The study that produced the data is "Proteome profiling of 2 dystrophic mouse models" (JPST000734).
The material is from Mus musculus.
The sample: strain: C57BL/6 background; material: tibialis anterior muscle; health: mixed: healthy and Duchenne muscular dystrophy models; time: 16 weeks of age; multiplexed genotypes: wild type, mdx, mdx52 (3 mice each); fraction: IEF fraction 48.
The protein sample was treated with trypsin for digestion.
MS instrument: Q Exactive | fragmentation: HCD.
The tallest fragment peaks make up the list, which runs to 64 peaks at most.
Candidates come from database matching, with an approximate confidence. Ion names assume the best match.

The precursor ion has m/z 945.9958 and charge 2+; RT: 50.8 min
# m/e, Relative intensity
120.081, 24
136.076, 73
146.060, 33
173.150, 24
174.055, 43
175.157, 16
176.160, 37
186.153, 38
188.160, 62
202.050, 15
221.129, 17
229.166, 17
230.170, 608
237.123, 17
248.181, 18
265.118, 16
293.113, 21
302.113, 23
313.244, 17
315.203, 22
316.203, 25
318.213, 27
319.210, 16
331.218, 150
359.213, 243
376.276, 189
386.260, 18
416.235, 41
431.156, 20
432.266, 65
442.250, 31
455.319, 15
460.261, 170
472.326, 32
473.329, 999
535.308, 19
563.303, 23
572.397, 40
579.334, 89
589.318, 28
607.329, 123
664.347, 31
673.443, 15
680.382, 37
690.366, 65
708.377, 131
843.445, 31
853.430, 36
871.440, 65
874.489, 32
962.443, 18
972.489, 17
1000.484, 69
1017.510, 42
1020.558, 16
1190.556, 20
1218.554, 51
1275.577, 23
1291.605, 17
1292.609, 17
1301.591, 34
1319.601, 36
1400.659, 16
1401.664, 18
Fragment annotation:
imm(F): 120.08
imm(Y): 136.08
cleaved tag: 230.17
internal TY-CO: 237.12
internal TY: 265.12
internal YE: 293.11
a1: 331.22
b1: 359.21
y1: 376.28
a2: 432.27
b2-H2O: 442.25
y2-H2O: 455.32
b2: 460.26
y2: 473.33
y3: 572.40
a3: 579.33
b3-H2O: 589.32
b3: 607.33
y4: 673.44
a4: 680.38
b4-H2O: 690.37
b4: 708.38
a5: 843.45
b5-H2O: 853.43
b5: 871.44
y5-NH3: 874.49
a6: 972.49
b6: 1000.48
y6: 1020.56
a7: 1190.56
b7: 1218.55
a8: 1291.61
a8 isotope: 1292.61
b8-H2O: 1301.59
b8: 1319.60
b9-H2O: 1400.66
b9-H2O isotope: 1401.66
Leading candidate: (+229.16)-ETFTYEW(+31.99)TVPK(+229.16) - 90%
PTMs: a TMT 6/10/11-plex tag on the N-terminus, dioxidation on W7 and a TMT 6/10/11-plex tag on K11; Molecular formula: C83[13C]8H133N15[15N]2O26; Error: -2.4 ppm; Share of listed intensity explained: 83%; Organism: Mus musculus; Observed mass: 1889.977 Da